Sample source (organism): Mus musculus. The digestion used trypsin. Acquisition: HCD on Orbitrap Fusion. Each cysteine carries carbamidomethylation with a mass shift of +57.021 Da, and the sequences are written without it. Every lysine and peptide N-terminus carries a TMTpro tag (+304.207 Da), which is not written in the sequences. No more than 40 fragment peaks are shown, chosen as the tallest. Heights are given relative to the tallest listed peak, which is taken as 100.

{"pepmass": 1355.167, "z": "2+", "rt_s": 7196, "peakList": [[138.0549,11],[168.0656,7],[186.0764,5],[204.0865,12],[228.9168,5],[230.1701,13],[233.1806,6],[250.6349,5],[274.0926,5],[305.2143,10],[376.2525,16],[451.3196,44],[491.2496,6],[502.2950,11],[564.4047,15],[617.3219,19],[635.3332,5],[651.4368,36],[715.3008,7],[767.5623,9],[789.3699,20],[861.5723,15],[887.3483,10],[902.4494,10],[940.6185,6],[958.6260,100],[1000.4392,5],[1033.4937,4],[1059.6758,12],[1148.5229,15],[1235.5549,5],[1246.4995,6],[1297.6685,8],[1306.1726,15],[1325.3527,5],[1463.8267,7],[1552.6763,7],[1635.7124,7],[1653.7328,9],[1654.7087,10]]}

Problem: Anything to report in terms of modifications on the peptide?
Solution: Yes. The peptide carries the following: phosphorylation on S3.

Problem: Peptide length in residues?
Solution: The peptide is 20 residues long.

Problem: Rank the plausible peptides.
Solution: AGS[+79.9663]DGDIMDSSTETPPISIK
Match probability: 99%

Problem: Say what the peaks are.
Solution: y(1) +K = 451.3196, y(2) +I = 564.4047, y(3) +S = 651.4368, y(5) +PI = 861.5723, y(6) +P = 958.6260, y(7) +T = 1059.6758, y(11) = 1463.8267, b(1) +A = 376.2525, b(4) +GS[+79.9663]D = 715.3008, b(6) +GD = 887.3483, b(7) +I = 1000.4392, b(9) +MD = 1246.4995, y(6)-H2O = 940.6185, b(3)-H3PO4 = 502.2950, b(4)-H3PO4 = 617.3219, b(6)-H3PO4 = 789.3699, b(7)-H3PO4 = 902.4494, b(8)-H3PO4 = 1033.4937, b(9)-H3PO4 = 1148.5229, b(10)-H3PO4 = 1235.5549, b(13)-H3PO4 = 1552.6763, b(14)-H3PO4 = 1653.7328, parent-H3PO4^2 = 1306.1726, intact tag = 305.2143

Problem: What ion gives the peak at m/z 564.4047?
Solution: Peak m/z 564.4047 -> y(2): the last 2 residues (IK), charge 1+.